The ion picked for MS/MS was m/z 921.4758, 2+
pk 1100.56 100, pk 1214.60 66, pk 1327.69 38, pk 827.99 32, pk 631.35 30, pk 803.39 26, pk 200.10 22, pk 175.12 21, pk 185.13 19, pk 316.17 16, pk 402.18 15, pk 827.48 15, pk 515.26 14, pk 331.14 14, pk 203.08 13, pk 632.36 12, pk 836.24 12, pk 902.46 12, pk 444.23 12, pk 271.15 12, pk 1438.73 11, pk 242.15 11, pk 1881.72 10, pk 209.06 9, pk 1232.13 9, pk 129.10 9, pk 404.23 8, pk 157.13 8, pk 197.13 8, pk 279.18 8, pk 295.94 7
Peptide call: IAMAQINPTVGDIAGNTR
Chance of being right: 99%
PTMs: none; Formula: C77H132N24O26S; Calculated mass: 1840.9465 Da; Share of listed intensity explained: 73%; Source protein: Glutamine-dependent NAD(+) synthetase (nadE, A0A0K2G9R3); Protein positions: 6-23; Species: Nitrospira moscoviensis
Fragment ions: [(175.12, "y1"), (631.35, "y6"), (803.39, "y8"), (902.46, "y9"), (1100.56, "y11"), (1214.60, "y12"), (1327.69, "y13"), (185.13, "b2"), (316.17, "b3"), (515.26, "b5"), (1438.73, "y14-NH3"), (157.13, "a2"), (200.10, "AQ internal"), (203.08, "AM internal"), (242.15, "QI internal"), (331.14, "MAQ internal"), (402.18, "AMAQ internal")]

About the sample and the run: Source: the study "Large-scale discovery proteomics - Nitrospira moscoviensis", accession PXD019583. organism=Nitrospira moscoviensis. Experimental condition: run type: fraction series; strain: M-1; genome: NZ_CP011801.1; material: cells; medium: NOB mineral salts medium with nitrite; setting: membrane bioreactor, steady state; extract: soluble protein fraction, high pH reversed-phase fractionated; fraction: high pH fraction 6. Proteins were cut into peptides with trypsin. Mass spectrometer used: Q Exactive.